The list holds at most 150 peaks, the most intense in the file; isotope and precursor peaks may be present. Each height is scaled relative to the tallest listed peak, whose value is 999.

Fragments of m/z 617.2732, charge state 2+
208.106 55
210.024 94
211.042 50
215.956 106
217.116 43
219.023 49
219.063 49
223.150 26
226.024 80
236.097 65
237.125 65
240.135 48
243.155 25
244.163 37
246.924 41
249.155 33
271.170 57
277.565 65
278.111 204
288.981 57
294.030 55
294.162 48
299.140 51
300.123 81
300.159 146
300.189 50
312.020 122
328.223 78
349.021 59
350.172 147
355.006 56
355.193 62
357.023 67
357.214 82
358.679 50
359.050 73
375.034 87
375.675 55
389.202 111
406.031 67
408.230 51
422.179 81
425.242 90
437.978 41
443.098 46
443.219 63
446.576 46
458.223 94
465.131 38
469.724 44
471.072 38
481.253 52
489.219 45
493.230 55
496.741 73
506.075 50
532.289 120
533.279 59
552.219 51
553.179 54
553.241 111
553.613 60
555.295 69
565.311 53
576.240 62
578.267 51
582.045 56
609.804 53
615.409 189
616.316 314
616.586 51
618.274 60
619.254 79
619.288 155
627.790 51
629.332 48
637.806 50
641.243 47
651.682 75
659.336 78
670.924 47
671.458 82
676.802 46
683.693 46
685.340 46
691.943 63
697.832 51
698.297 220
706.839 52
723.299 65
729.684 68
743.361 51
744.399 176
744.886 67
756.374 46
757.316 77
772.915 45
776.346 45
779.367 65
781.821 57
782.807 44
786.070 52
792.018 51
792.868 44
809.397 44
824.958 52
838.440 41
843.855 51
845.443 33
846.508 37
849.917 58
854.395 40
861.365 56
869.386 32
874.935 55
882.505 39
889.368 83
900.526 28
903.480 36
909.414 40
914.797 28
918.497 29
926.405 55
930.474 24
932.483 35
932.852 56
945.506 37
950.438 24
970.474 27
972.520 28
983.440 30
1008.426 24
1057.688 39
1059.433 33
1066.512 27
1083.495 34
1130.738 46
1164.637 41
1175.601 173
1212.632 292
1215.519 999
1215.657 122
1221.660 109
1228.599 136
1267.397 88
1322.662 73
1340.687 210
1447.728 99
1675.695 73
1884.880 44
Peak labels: b2-H2O at 208.106, y3 at 422.179, y8^2 at 553.241, y5 at 698.297, y6 at 861.365, y7 at 1008.426, b8 at 1059.433
Putative peptide: QPFYFEC[+57.0215]SR
Posterior probability: 90%
Modifications: carbamidomethylation on C7
Elemental formula: C56H76N14O16S
Monoisotopic mass: 1232.5284 Da
Share of listed intensity explained: 5%
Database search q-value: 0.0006
Observed mass: 1232.532 Da
Residues whose order the peaks leave open: F5-E6, C7-S8

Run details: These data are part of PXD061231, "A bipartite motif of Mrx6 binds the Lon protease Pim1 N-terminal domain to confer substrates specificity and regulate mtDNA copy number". Organism: Saccharomyces cerevisiae. Recorded for this sample: material: mitochondria. Cleaved with trypsin. Run on impact II. Charge deconvolution was applied to those fragments whose charge was readable.